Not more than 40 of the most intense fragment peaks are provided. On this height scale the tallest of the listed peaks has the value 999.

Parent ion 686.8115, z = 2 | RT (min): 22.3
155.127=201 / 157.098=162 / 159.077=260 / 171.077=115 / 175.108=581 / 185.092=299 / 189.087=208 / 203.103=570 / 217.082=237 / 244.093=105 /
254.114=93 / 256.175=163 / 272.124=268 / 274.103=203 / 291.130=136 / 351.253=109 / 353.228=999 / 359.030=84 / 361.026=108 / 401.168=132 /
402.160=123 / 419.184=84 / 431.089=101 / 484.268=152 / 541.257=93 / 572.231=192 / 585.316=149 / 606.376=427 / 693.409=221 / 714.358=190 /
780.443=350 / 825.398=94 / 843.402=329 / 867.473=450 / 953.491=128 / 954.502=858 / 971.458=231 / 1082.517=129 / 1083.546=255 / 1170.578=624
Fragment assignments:
353.228 y3
843.402 y7
159.077 b2
971.458 y8
274.103 b3
155.127 y1
714.358 y6
256.175 y2
484.268 y4
585.316 y5
402.160 b4
825.398 y7-18
541.257 y9-18^2+
Putative IDs:
1. TGDQQEETMPTK(+8), probability 0.99
Modified residues: a heavy SILAC label on K12
Chemical formula: C48[13C]6H89N13[15N]2O24S
Calculated mass: 1371.6068 Da
Explained intensity: 31%
Protein: Mitotic checkpoint serine/threonine-protein kinase BUB1 beta (BUB1B, O60566)
Residues: 464-475
Observed mass: 1371.608 Da

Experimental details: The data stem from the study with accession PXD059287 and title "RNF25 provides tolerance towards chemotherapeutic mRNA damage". The sample originates from Homo sapiens. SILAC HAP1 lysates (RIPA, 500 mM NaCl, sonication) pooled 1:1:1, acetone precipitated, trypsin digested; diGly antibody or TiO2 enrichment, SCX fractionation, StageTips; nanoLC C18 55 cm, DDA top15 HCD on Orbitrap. Sample conditions: strain: HAP1; material: cells; dose: 5 µM; time: 4 hours; extract: diGly (ubiquitin remnant) peptide enrichment. enzyme=trypsin. Instrument = Q Exactive Plus; fragmentation = HCD.